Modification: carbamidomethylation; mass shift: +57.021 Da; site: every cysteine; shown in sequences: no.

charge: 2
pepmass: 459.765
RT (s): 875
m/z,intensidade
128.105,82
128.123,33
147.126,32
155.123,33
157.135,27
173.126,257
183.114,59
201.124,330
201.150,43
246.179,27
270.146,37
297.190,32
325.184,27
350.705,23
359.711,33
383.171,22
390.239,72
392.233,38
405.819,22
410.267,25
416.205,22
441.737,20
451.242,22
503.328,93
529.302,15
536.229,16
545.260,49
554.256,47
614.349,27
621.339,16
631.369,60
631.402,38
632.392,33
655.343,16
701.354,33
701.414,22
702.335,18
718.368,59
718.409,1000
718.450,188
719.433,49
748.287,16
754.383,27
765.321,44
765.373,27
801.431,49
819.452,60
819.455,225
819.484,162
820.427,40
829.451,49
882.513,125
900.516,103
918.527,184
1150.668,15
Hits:
#1 VTSQLGSVK (99%)
Matched intensity: 59%
Bonds covered: 6 of 8
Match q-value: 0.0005
Precursor neutral mass: 917.515 Da
Order not fixed by the main ion series: G6-S7, V8-K9
Ions assigned: y2 246.179 | y4 390.239 | y5 503.328 | y6 631.369 | y7 718.409 | y7^2 359.711 | y8 819.455 | b2 201.124 | b5 529.302 | y6-NH3 614.349 | y7-H2O^2 350.705 | y8-H2O 801.431 | b2-H2O 183.114 | b3-H2O 270.146 | b7-H2O 655.343 | a2 173.126 | prec 918.527

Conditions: The sample originates from Opisthorchis viverrini. Sample details: material: extracellular vesicles pelleting at 15,000 g (microvesicles); extract: EV cargo (luminal) proteins. Digestion enzyme: trypsin. Mass spectrometer used: TripleTOF 6600.